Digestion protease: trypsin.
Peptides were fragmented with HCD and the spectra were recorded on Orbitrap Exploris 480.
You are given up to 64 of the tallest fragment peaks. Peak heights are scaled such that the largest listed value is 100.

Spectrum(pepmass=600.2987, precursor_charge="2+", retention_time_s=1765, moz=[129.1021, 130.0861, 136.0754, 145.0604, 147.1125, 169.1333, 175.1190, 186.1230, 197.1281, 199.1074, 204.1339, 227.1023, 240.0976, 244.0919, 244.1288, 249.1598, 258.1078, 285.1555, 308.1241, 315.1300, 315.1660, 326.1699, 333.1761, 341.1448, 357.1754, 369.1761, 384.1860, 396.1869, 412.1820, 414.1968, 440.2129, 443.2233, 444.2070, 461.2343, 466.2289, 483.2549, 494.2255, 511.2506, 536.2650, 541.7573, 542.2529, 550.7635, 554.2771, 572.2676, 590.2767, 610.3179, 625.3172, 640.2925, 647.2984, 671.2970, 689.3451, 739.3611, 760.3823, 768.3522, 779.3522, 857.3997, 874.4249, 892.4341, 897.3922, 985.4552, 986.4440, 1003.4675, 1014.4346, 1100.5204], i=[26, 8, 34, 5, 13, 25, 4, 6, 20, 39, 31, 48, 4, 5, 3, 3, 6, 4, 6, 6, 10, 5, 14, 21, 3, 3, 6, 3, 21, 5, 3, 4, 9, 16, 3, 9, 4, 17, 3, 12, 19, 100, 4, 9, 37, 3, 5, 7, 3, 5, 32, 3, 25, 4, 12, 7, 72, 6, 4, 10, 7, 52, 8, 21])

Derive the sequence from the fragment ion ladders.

The neutral mass is 1198.583 Da for the 2+ precursor at m/z 600.2987.

With water plus a proton (19.018) as the starting point, the y ladder from the C-terminus reads:
y1 147.1125: +128.0947 = K
y2 204.1339: +57.0214 = G
y3 333.1761: +129.0422 = E
y4 461.2343: +128.0582 = Q
y5 590.2767: +129.0424 = E
y6 689.3451: +99.0684 = V
y7 760.3823: +71.0372 = A
y8 874.4249: +114.0426 = N
y9 1003.4675: +129.0426 = E
y10 1100.5204: +97.0529 = P
The gap from the last y ion to the whole peptide (MH+) is 99.07, which corresponds to V

b ions: N-terminus first, starting mass one proton (1.007):
b2 197.1281: +196.1208 = a gap that may be P + V (this step gives no order)
b3 326.1699: +129.0418 = E
b4 440.2129: +114.0430 = N
b5 511.2506: +71.0377 = A
b6 610.3179: +99.0673 = V
b7 739.3611: +129.0432 = E

Sequence matched: VPENAVEQEGK (theoretical mass 1198.583 Da).

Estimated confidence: 99%
Labelled peaks: 147.1125 -> y_1 +K, 204.1339 -> y_2 +G, 333.1761 -> y_3 +E, 461.2343 -> y_4 +Q, 590.2767 -> y_5 +E, 689.3451 -> y_6 +V, 760.3823 -> y_7 +A, 874.4249 -> y_8 +N, 1003.4675 -> y_9 +E, 1100.5204 -> y_10 +P, 550.7635 -> y_10^2, 197.1281 -> b_2 +VP, 326.1699 -> b_3 +E, 440.2129 -> b_4 +N, 511.2506 -> b_5 +A, 610.3179 -> b_6 +V, 739.3611 -> b_7 +E, 129.1021 -> y_1-H2O, 130.0861 -> y_1-NH3, 186.1230 -> y_2-H2O, 315.1660 -> y_3-H2O, 443.2233 -> y_4-H2O, 444.2070 -> y_4-NH3, 572.2676 -> y_5-H2O, 857.3997 -> y_8-NH3, 985.4552 -> y_9-H2O, 986.4440 -> y_9-NH3, 541.7573 -> y_10-H2O^2, 542.2529 -> y_10-NH3^2, 494.2255 -> b_5-NH3, 169.1333 -> a_2, 483.2549 -> a_5, 199.1074 -> internal-PE-CO, 227.1023 -> internal-PE, 240.0976 -> internal-EQ-H2O, 244.0919 -> internal-EN, 258.1078 -> internal-EQ, 285.1555 -> internal-NAV, 315.1300 -> internal-ENA, 341.1448 -> internal-PEN, 357.1754 -> internal-VEQ, 412.1820 -> internal-PENA, 414.1968 -> internal-ENAV, 640.2925 -> internal-PENAVE